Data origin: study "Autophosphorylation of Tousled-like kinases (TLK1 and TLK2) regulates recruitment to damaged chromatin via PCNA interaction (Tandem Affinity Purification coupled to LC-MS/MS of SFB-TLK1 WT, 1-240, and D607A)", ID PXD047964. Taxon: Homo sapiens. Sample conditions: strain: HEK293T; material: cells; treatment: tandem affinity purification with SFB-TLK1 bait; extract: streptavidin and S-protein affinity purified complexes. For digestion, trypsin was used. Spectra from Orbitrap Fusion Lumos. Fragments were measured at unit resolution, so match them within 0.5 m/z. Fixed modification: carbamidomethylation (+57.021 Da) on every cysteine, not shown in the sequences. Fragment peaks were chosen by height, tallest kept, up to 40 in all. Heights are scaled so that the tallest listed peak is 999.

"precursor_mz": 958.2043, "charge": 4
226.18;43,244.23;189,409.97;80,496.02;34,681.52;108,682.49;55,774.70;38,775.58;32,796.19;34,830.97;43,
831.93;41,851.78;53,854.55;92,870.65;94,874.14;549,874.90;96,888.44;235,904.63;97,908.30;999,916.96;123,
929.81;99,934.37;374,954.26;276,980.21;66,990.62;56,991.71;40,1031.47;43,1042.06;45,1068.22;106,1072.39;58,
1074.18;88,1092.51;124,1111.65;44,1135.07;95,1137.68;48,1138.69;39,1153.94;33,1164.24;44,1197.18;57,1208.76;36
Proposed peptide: S[Phospho]PQNSHSHSTPSSSVRPNSPSPTALAFGDHPIVQPK selected as M+1
Reliability: unlikely, 25%
Also possible: SPQNSHSHSTPSSSVRPNS[Phospho]PSPTALAFGDHPIVQPK selected as M+1 (unlikely, 20%); SPQNSHSHST[Phospho]PSSSVRPNSPSPTALAFGDHPIVQPK selected as M+1 (unlikely, 15%); SPQNSHSHSTPSSSVRPNSPS[Phospho]PTALAFGDHPIVQPK selected as M+1 (unlikely, 5%)
Assigned peaks under the best match: 226.18 y2-H2O | 244.23 y2 | 409.97 b7++ or y7++ | 496.02 y9++ | 681.52 y6 | 682.49 y6 isotope | 796.19 y15++ | 888.44 y17++ | 990.62 y9 | 991.71 y9 isotope | 1137.68 y10 | 1138.69 y10 isotope | 1208.76 y11